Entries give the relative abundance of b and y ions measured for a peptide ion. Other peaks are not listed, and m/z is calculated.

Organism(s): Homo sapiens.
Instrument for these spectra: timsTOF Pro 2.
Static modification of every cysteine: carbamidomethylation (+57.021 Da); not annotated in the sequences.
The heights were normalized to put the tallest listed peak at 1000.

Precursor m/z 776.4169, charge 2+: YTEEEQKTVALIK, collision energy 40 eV
[373.281,161] <y3>
[444.318,1000] <y4>
[644.434,276] <y6>
[652.246,345] <b5>
[772.529,460] <y7>
[900.588,138] <y8>
[1009.447,264] <b8>
[1108.516,529] <b9>
[1287.715,115] <y11>
[1292.637,276] <b11>
[1405.721,264] <b12>

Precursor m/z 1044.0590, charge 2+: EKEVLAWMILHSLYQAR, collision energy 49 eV
[374.215,1000] <y3>
[387.187,383] <b3>
[486.256,580] <b4>
[537.278,543] <y4>
[599.340,309] <b5>
[670.377,629] <b6>
[737.394,975] <y6>
[856.456,654] <b7>
[874.453,247] <y7>
[987.497,296] <b8>
[987.537,123] <y8>
[1100.581,432] <b9>
[1100.621,123] <y9>
[1231.662,395] <y10>
[1350.724,309] <b11>
[1417.741,284] <y11>
[1488.778,271] <y12>
[1601.862,123] <y13>

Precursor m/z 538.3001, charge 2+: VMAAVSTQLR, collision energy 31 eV
[302.153,516] <b3>
[472.259,116] <b5>
[517.309,947] <y4>
[604.341,211] <y5>
[703.410,484] <y6>
[774.447,411] <y7>
[845.484,1000] <y8>

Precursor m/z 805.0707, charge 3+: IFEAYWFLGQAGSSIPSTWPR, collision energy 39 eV
[559.299,1000] <y4>
[743.383,431] <y6>
[810.382,983] <b6>
[856.468,172] <y7>
[943.500,862] <y8>
[957.451,190] <b7>
[1087.553,362] <y10>
[1158.590,362] <y11>

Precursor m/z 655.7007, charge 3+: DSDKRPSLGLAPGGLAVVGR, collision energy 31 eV
[413.251,1000] <y9^2>
[430.277,358] <y4>
[448.769,149] <y10^2>
[478.743,821] <b9^2>
[501.314,716] <y5>
[570.804,403] <b11^2>
[614.398,149] <y6>
[619.330,343] <b12^2>
[671.420,433] <y7>
[728.441,791] <y8>
[760.457,403] <y16^2>
[768.412,209] <b16^2>
[825.494,537] <y9>
[896.531,492] <y10>
[1069.564,478] <b10>
[1140.601,552] <b11>

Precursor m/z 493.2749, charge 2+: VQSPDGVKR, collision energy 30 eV
[228.134,99] <b2>
[303.214,229] <y2>
[459.304,763] <y4>
[574.331,191] <y5>
[671.383,1000] <y6>
[758.416,908] <y7>
[886.474,76] <y8>

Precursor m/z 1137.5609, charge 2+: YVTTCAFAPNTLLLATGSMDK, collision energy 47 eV
[262.140,310] <y2>
[263.139,167] <b2>
[537.234,322] <y5>
[625.265,262] <b5>
[709.319,738] <y7>
[914.408,452] <b8>
[935.487,1000] <y9>
[1263.661,298] <y12>
[1360.714,131] <y13>
[1431.751,607] <y14>

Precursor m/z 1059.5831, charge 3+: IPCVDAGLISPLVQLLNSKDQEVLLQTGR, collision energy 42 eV
[371.175,442] <b3>
[461.247,404] <y4>
[470.243,404] <b4>
[687.415,231] <y6>
[826.413,192] <b8>
[1076.110,961] <y19^2>
[1176.168,981] <y21^2>
[1245.667,250] <b23^2>
[1335.734,212] <b13>
[1403.787,1000] <y26^2>

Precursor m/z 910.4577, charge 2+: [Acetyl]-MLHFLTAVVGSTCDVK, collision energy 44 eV
[424.201,1000] <b3>
[521.239,513] <y4>
[571.270,697] <b4>
[622.286,84] <y5>
[684.354,546] <b5>
[709.319,101] <y6>
[766.340,555] <y7>
[785.401,445] <b6>
[856.439,428] <b7>
[865.408,664] <y8>
[955.507,294] <b8>
[964.477,790] <y9>
[1035.514,403] <y10>
[1054.575,328] <b9>
[1111.597,193] <b10>
[1136.562,681] <y11>
[1249.646,563] <y12>
[1396.714,479] <y13>
[1459.707,84] <b13>
[1533.773,177] <y14>

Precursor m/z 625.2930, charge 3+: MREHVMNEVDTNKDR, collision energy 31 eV
[392.683,480] <b6^2>
[449.705,1000] <b7^2>
[514.226,894] <b8^2>
[532.284,333] <y4>
[554.250,894] <b4>
[633.331,680] <y5>
[653.319,653] <b5>
[728.819,387] <b12^2>
[748.358,387] <y6>
[784.359,360] <b6>
[847.427,507] <y7>
[898.402,173] <b7>
[1027.445,787] <b8>
[1090.512,907] <y9>

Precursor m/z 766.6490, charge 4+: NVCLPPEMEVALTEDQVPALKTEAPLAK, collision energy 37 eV
[374.149,587] <b3>
[428.287,747] <y4>
[485.800,680] <y9^2>
[487.233,653] <b4>
[499.324,147] <y5>
[569.845,680] <y11^2>
[584.286,293] <b5>
[628.366,173] <y6>
[681.339,387] <b6>
[683.409,307] <y13^2>
[729.414,293] <y7>
[740.922,1000] <y14^2>
[810.381,400] <b7>
[855.967,694] <y16^2>
[857.509,173] <y8>
[1062.083,534] <y20^2>
[1070.464,307] <b9>
[1138.683,414] <y11>
[1169.533,133] <b10>
[1289.178,307] <y24^2>
[1353.654,267] <b12>
[1583.744,840] <b14>
[1609.880,293] <y15>